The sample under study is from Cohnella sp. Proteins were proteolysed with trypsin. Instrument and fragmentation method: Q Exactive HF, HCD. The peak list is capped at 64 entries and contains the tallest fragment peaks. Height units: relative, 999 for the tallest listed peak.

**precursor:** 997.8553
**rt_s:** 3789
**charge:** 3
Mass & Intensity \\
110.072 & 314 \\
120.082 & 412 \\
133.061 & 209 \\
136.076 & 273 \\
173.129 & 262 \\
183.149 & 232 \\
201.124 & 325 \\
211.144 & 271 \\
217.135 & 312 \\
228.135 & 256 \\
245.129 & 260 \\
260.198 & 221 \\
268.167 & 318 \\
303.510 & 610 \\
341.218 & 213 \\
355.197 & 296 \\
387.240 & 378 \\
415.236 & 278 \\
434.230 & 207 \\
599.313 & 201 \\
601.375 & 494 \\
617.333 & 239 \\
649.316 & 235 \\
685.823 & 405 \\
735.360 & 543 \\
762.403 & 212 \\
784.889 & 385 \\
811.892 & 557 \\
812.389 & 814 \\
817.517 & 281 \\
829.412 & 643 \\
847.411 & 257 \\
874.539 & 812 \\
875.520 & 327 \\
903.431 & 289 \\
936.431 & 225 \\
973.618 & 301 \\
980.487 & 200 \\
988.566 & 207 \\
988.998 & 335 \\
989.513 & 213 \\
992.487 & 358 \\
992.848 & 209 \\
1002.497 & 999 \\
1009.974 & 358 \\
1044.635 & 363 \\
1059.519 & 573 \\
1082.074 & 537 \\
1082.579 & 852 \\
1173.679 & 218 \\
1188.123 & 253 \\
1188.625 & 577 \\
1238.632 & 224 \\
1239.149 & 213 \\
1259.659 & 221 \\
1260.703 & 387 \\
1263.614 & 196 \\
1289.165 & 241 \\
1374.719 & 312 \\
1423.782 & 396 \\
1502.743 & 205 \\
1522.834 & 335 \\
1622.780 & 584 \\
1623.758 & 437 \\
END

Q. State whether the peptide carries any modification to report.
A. No, there is none to report.

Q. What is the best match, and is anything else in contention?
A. FPGLTTPDPSYHGVVYSEAVGPIAYIIK
Assignment confidence: almost certain, 98%

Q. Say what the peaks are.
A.
ion	m/z
immonium H	110.072
immonium F	120.082
immonium Y	136.076
PI-CO internal	183.149
PI internal	211.144
a2	217.135
AVG internal	228.135
b2	245.129
y2	260.198
PGL internal	268.167
a4	387.240
b4	415.236
b6-H2O	599.313
b6	617.333
b13(2+)	685.823
b14(2+)	735.360
b15(2+)	784.889
y7	817.517
b8	829.412
y8	874.539
y9	973.618
b19(2+)	1009.974
y10	1044.635
b20(2+)	1059.519
y20(2+)	1082.074
y20(2+) isotope	1082.579
y11	1173.679
y22(2+)	1188.123
y22(2+) isotope	1188.625
y23(2+)	1238.632
y12	1260.703
y24(2+)	1289.165
y13	1423.782
y14	1522.834

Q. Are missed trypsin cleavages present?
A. Missed sites: 0.

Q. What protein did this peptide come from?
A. Homocysteine synthase (KB449_21880, A0ABT6TLA0, Cohnella hashimotonis), residues 236 to 263.